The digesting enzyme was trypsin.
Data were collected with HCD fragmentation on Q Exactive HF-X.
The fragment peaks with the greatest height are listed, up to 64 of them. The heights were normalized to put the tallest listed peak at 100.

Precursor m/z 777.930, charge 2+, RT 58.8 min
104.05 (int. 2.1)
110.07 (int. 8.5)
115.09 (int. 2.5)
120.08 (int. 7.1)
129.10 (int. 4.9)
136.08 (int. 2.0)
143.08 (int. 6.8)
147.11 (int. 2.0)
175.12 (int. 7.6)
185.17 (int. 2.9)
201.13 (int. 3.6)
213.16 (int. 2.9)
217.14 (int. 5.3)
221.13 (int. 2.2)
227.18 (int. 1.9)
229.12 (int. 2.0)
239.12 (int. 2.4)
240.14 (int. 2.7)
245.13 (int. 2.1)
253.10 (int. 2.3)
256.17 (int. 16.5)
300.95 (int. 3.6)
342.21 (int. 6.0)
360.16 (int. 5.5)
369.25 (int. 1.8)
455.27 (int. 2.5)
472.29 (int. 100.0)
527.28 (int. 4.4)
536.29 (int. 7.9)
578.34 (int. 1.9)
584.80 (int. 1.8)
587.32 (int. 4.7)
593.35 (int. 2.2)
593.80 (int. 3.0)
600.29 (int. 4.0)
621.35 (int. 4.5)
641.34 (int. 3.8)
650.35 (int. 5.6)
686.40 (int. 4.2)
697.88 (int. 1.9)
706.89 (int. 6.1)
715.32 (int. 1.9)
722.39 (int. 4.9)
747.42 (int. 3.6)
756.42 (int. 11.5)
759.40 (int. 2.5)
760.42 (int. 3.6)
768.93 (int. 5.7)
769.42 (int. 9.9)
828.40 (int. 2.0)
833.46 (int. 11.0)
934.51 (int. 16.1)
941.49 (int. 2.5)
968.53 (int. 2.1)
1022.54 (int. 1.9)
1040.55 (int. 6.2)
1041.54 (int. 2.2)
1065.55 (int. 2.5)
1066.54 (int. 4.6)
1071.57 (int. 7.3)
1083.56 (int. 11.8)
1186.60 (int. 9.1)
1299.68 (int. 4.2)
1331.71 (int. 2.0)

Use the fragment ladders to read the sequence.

For the precursor at m/z 777.930 in charge state 2+, the neutral mass is 1553.845 Da.

Series: y; read from: C-terminus; start: water plus a proton (19.018):
y1 175.12: +156.10 = R
y 472.29: +297.17 = a gap of unknown composition
y 587.32: +115.03 = D
y 686.40: +99.08 = V
y 833.46: +147.06 = F
y 934.51: +101.05 = T
y 1071.57: +137.06 = H
y 1186.60: +115.03 = D
y 1299.68: +113.08 = L/I
From the last y ion up to MH+: 255.17 = perhaps R + V (order unknown)

We read the b series from the N-terminus, starting from a proton (1.007):
b 143.08: +142.07 = a mass that would fit A + A
b 256.17: +113.09 = L/I
b 369.25: +113.08 = L/I
b 621.35: +252.10 = perhaps D + H (order unknown)
b 722.39: +101.04 = T
b 968.53: +246.14 = perhaps F + V (order unknown)
b 1083.56: +115.03 = D

Sequence with mass gaps: [gap 142.07]LLDHTFVD[gap 297.17]R. L stands for leucine or isoleucine, which have the same mass.

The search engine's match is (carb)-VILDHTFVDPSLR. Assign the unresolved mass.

(carb)-V accounts for the 142.07 gap (calc. 142.074).
PSL accounts for the 297.17 gap (calc. 297.169).
Whole peptide: calculated 1553.820 Da, measured 1553.845.

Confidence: strong
Assigned peaks:
- immonium H, 110.07
- a1, 115.09
- immonium F, 120.08
- b1, 143.08
- y1, 175.12
- int(SL), 201.13
- int(IL), 227.18
- int(LD), 229.12
- int(HT), 239.12
- int(DH), 253.10
- b2, 256.17
- int(ILD), 342.21
- b3, 369.25
- y4-NH3, 455.27
- y4, 472.29
- y9-H2O^2, 527.28
- y9^2, 536.29
- y10-H2O^2, 584.80
- y5, 587.32
- a5, 593.35
- y10^2, 593.80
- b5, 621.35
- y11-H2O^2, 641.34
- y11^2, 650.35
- y6, 686.40
- y12-H2O^2, 697.88
- y12^2, 706.89
- b6, 722.39
- p-H2O^2, 768.93
- p-NH3^2, 769.42
- y7, 833.46
- y8, 934.51
- b8, 968.53
- b9-H2O, 1065.55
- y9, 1071.57
- b9, 1083.56
- y10, 1186.60
- y11, 1299.68